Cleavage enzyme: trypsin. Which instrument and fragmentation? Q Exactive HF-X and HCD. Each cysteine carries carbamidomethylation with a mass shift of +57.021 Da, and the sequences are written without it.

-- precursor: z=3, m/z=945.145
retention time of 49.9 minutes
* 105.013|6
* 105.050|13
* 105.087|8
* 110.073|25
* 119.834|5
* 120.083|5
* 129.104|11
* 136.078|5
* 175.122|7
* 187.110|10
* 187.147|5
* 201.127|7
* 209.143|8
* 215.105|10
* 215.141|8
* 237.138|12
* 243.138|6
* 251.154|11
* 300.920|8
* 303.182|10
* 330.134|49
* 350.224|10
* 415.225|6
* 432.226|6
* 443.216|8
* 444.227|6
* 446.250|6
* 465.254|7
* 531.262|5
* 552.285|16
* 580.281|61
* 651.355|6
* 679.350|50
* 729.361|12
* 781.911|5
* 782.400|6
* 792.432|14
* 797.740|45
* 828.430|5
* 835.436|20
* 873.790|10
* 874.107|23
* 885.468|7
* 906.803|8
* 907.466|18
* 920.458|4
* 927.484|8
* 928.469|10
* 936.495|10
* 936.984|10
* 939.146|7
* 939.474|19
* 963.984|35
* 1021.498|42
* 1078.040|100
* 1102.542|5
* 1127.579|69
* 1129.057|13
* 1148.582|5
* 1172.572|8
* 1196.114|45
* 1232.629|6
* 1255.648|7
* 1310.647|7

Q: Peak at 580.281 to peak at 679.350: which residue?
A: Peak-to-peak difference 99.069; matches valine (V), residue mass 99.068.

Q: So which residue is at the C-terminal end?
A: Arginine, written R.

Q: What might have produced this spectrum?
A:
* DVDIHVIDSNYSSRPQAYLVEEAGR | 0.99

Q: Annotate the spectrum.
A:
  1078.040 y19^2
  1127.579 y20^2
  580.281 b5
  679.350 b6
  330.134 b3
  1196.114 y21^2
  1021.498 y18^2
  963.984 y17^2
  110.073 Imm-H
  835.436 y22^3
  939.474 p-NH3^3
  907.466 b8
  552.285 a5
  792.432 b7
  237.138 int. HV
  251.154 int. IH
  187.110 a2
  215.105 b2
  936.495 y8
  303.182 y3
  350.224 int. IHV
  209.143 int. HV-CO
  443.216 b4
  906.803 y24^3
  465.254 int. VDIH
  175.122 y1
  939.146 p-H2O^3
  432.226 y4
  415.225 a4
  651.355 a6
  136.078 Imm-Y
  781.911 y14^2
  920.458 y16^2